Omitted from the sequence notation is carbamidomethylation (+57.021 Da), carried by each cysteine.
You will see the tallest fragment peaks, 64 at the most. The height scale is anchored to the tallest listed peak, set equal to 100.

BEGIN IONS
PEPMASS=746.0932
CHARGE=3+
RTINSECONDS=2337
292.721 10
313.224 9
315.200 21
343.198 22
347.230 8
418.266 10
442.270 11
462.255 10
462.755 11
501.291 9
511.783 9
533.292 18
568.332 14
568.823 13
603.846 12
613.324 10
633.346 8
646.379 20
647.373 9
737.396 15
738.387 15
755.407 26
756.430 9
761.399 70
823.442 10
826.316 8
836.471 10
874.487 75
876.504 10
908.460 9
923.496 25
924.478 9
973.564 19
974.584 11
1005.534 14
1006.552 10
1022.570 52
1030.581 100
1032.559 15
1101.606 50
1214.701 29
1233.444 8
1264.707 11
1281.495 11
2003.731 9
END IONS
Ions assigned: y3 (347.230); y4 (418.266); y5 (533.292); y6 (646.379); y7 (761.399); y8 (874.487); y9 (973.564); y10 (1030.581); y11 (1101.606); y12 (1214.701); b4 (343.198); b5 (442.270); b8 (755.407); b10 (923.496); b11 (1022.570); b8-H2O (737.396); b8-NH3 (738.387); b11-NH3 (1005.534)
Leading candidate: SVGVVANQPAVLAGVLDIDASIK (confidence 99%)
Formula: C99H170N26O32
Error: +4.6 ppm
Intensity explained: 67%
Cleavages seen: 14 of 22
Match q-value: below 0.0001
Protein match: Propionyl-CoA carboxylase beta chain (pccB, Q1DDA0)
Position in protein: 324-346
Species: Myxococcus xanthus
Stretches of unproven order: S1-V4, A6-Q8, P9-A10, S21-K23

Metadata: The biological material was derived from Myxococcus xanthus DK 1622. Conditions of this sample: strain: DK1622 background; material: cells. Cleaved with trypsin. Fragment spectra were generated by HCD and measured on Orbitrap Exploris 480.